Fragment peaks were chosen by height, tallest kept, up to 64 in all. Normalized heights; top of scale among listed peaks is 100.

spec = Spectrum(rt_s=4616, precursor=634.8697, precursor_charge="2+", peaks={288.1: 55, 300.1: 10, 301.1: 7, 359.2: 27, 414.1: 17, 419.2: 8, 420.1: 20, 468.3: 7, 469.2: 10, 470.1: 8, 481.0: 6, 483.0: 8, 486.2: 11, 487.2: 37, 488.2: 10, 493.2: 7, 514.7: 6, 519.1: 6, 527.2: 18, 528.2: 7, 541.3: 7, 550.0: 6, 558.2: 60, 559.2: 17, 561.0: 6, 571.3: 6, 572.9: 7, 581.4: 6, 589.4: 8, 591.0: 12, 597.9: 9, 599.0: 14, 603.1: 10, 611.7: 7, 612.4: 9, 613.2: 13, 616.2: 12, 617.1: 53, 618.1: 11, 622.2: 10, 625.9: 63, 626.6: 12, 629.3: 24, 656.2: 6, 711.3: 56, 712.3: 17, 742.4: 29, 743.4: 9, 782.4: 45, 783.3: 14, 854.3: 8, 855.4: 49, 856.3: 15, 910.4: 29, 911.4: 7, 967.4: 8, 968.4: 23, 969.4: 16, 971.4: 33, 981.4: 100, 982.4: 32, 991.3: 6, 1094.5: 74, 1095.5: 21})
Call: GDAAVLLAAQAIR
Confidence: secure, 99%
Alternatives: nothing close
Modifications: none; Theoretical neutral mass: 1267.7248 Da; Share of listed intensity explained: 68%; Order not fixed by the main ion series: G1-V5
Peak labels: y2 at 288.1, y3 at 359.2, b5 at 414.1, y4-18 at 469.2, y4 at 487.2, y4 isotope at 488.2, b6 at 527.2, b6 isotope at 528.2, y5-17 at 541.3, y5 at 558.2, y5 isotope at 559.2, b7-18 at 622.2, precursor-18(2+) at 625.9, y6 at 629.3, b8 at 711.3, b8 isotope at 712.3, y7 at 742.4, y7 isotope at 743.4, b9 at 782.4, b9 isotope at 783.3, y8 at 855.4, y8 isotope at 856.3, b10 at 910.4, b10 isotope at 911.4, b11 at 981.4, b11 isotope at 982.4, b12 at 1094.5, b12 isotope at 1095.5

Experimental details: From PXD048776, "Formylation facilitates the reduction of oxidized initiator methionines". In terms of species, the sample is from Escherichia coli. Proteins were proteolysed with trypsin. Fragmentation was carried out by CID. Low-resolution MS/MS; allow 0.5 m/z on fragment masses.